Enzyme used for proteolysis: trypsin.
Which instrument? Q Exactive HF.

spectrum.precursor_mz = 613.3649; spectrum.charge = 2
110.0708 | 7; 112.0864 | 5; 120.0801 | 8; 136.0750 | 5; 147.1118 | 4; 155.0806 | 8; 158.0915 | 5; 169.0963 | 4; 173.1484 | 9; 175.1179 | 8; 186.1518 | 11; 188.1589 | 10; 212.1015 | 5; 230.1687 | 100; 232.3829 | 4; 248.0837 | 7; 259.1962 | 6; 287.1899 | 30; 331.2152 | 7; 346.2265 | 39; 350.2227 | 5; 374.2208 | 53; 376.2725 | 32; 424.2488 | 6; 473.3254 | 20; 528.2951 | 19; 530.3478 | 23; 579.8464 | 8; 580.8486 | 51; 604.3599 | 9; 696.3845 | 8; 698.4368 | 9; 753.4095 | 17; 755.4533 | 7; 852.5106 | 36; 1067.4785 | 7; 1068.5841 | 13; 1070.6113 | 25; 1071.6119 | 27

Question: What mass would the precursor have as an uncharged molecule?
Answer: The expression (m/z − 1.00728) × 2 evaluates to 1224.715 Da.

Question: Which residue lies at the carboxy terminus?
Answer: Lysine, written K.

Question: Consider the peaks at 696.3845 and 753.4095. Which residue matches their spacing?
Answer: Taking the difference yields 57.0250, in agreement with glycine (G), residue mass 57.0215.

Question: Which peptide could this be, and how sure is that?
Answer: (tmt)-GSPGPAGPK(tmt) (confidence 99%)

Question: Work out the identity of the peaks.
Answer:
y1	376.2725
y2	473.3254
y3	530.3478
y5	698.4368
y6	755.4533
y7	852.5106
b1	287.1899
b2	374.2208
b4	528.2951
b6	696.3845
b7	753.4095
a1	259.1962
a2	346.2265
p-H2O++	604.3599
internal-PG	155.0806
internal-PA	169.0963
cleaved tag	230.1687

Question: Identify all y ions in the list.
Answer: y1, y2, y3, y5, y6 and y7.

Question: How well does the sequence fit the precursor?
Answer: The m/z calculates to 613.3689, so the error is -6.5 ppm.